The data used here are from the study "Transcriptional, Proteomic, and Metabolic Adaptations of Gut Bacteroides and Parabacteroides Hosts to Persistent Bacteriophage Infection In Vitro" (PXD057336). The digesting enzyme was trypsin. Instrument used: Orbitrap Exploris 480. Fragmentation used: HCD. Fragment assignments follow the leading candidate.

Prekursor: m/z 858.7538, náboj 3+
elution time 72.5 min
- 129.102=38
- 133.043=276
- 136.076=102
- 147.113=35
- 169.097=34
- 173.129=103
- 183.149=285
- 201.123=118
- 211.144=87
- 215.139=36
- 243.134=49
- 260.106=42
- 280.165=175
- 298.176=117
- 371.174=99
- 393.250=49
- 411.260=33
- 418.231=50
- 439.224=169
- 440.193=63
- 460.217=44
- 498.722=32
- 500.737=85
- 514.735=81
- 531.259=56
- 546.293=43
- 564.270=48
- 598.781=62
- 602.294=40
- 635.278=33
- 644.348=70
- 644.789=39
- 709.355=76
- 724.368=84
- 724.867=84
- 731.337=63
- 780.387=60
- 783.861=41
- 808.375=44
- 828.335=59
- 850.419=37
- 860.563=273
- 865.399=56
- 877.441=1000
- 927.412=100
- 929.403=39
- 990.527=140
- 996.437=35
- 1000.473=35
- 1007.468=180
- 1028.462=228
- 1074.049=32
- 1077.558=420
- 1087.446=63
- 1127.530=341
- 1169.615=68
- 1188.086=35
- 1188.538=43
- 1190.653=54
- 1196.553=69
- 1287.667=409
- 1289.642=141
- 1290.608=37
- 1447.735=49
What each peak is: y1 +K (147.113) | y4 +AAE (418.231) | y5 +Q (546.293) | y6 +Y (709.355) | y7 +A (780.387) | y8 +P (877.441) | y8^2+ (439.224) | y9 +L (990.527) | y10 +S (1077.558) | y11 +I (1190.653) | y12^2+ +P (644.348) | y13 +C[+57.0215] (1447.735) | y13^2+ (724.368) | b2 +VT (201.123) | b3 +P (298.176) | b8 (808.375) | b9 +G (865.399) | b10 +Y (1028.462) | b10^2+ (514.735) | b11 +V (1127.530) | b11^2+ (564.270) | y1-18 (129.102) | b3-18 (280.165) | b12-18^2+ (635.278) | b15-18^2+ (783.861) | a2 (173.129) | a10 (1000.473) | int(PA) (169.097) | int(PI-28) (183.149) | int(PI) (211.144) | int(VC[+57.0215]) (260.106) | int(C[+57.0215]PI) (371.174) | int(PISL) (411.260) | int(PAYQ) (460.217) | int(PAYQA) (531.259) | int(PAYQAA) (602.294) | imm(C(cam)) (133.043) | imm(Y) (136.076) | y13^2+ M+1 (724.867)
Sequence: VTPMHGGQGYVC[+57.0215]PISLPAYQAAEK 0.99
Formula: C114H176N30O34S2 | Share of listed intensity explained: 70% | Cleavages seen: 16 of 23 | Precursor neutral mass: 2573.240 Da